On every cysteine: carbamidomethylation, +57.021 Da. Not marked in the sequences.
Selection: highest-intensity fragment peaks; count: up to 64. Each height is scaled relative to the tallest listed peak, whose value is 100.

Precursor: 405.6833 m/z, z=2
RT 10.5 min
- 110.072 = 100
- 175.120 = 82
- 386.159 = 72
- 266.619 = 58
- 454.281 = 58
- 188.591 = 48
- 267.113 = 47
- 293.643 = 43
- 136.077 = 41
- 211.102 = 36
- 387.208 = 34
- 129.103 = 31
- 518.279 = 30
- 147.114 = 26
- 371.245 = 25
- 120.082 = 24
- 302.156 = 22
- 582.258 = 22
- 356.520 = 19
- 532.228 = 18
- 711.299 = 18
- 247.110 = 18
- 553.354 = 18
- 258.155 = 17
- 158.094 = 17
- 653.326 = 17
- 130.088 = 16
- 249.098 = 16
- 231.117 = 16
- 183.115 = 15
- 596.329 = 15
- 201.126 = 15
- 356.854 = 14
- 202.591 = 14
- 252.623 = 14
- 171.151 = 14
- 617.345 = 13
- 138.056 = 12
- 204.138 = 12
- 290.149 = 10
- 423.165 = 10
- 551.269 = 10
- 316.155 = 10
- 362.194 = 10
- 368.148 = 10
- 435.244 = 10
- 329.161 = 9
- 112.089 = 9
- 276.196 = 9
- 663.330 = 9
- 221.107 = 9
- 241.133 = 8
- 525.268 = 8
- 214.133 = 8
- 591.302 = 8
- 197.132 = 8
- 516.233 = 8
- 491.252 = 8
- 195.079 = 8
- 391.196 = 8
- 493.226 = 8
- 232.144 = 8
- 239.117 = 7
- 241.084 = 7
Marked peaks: 175.12 is y1, 232.14 is y2, 711.30 is y6, 247.11 is b2, 158.09 is y1-NH3, 183.12 is b2-CH4SO
Call: VM[+15.9949]GQM[+15.9949]GR, probability 90%
PTMs: oxidation on M2 and oxidation on M5 | Chemical formula: C30H55N11O11S2 | Bond coverage: 4 of 6 | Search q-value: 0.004 | Organism: Homo sapiens | Order not shown by the fragments: G3-M5

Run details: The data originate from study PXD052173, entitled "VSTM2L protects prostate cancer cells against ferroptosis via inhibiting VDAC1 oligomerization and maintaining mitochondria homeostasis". Sample source (organism): Homo sapiens. Recorded for this sample: strain: LNCaP; material: cells; health: prostate cancer; genotype: overexpression of 3xFlag-VSTM2L; treatment: anti-Flag pull-down of VSTM2L; extract: anti-Flag immunoprecipitate, gel bands. Digestion: trypsin. The measurements used Q Exactive HF as the mass spectrometer and HCD for fragmentation.